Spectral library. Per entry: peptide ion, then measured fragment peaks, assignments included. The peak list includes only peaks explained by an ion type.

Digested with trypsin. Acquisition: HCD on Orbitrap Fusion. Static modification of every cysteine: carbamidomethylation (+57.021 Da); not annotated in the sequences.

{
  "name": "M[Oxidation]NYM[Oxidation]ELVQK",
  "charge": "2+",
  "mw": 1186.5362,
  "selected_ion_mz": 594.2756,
  "moz": [129.102, 147.113, 136.076, 258.145, 130.086, 275.170, 262.085, 374.239, 763.401, 616.366, 926.463, 257.161, 862.464, 425.148, 487.325, 699.403],
  "height": [100, 72, 59, 59, 56, 54, 44, 44, 42, 40, 38, 34, 32, 29, 22, 22],
  "ion": ["y1-H2O", "y1", "Y immonium", "y2-NH3", "y1-NH3", "y2", "b2", "y3", "y6", "y5", "y7", "y2-H2O", "y7-CH4SO", "b3", "y4", "y6-CH4SO"]
}
Match probability: 99%

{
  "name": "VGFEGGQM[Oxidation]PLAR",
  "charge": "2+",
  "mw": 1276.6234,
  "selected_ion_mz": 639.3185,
  "moz": [120.081, 845.429, 456.293, 781.432, 974.470, 910.473, 304.165, 788.407, 277.118, 603.329, 177.102, 129.102, 157.097, 175.119, 246.156, 334.140, 249.123, 205.097, 724.408, 1178.557, 956.463, 731.387, 561.274, 1114.568, 607.320],
  "height": [100, 93, 72, 59, 38, 28, 26, 25, 24, 23, 23, 22, 21, 20, 19, 16, 15, 15, 12, 12, 11, 10, 9, 8, 8],
  "ion": ["F immonium", "y8", "y4", "y8-CH4SO", "y9", "y9-CH4SO", "b3", "y7", "int. FE", "y5", "int. GF-CO", "a2", "b2", "y1", "y2", "int. GFE", "int. FE-CO", "int. GF", "y7-CH4SO", "y11", "y9-H2O", "y6", "y10++", "y11-CH4SO", "p-CH4SO++"]
}
Match probability: 99%

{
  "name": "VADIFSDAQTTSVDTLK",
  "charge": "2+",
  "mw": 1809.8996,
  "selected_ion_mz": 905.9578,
  "moz": [286.139, 1412.684, 1265.617, 371.230, 1063.566, 201.123, 864.467, 1178.586, 120.081, 476.270, 992.524, 763.418, 300.155, 171.112, 662.376, 399.224, 129.102, 147.113, 447.223, 215.139, 229.118, 260.196, 261.160, 975.501],
  "height": [100, 43, 43, 35, 35, 27, 21, 21, 19, 19, 18, 17, 16, 14, 13, 13, 12, 11, 11, 9, 9, 9, 8, 8],
  "ion": ["b3", "y13", "y12", "a4", "y10", "int. DI-CO", "y8", "y11", "F immonium", "y4", "y9", "y7", "int. ADI", "b2", "y6", "b4", "y1-H2O", "y1", "int. ADIF", "int. TL", "int. DI", "y2", "int. IF", "y9-NH3"]
}
Match probability: 99%

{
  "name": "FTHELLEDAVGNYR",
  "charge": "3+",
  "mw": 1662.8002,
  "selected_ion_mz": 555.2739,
  "moz": [509.246, 608.315, 628.307, 120.081, 985.459, 136.076, 679.353, 794.378, 1056.498, 515.220, 741.395, 175.118, 452.225, 304.661, 321.155, 493.233, 187.071, 870.434, 338.182, 158.092],
  "height": [100, 37, 18, 15, 13, 12, 12, 12, 11, 11, 10, 9, 9, 6, 5, 5, 4, 4, 4, 3],
  "ion": ["y4", "y5", "b5", "F immonium", "b8", "Y immonium", "y6", "y7", "b9", "b4", "b6", "y1", "y3", "y5++", "y2-NH3", "b8++", "int. DA", "b7", "y2", "y1-NH3"]
}
Match probability: 99%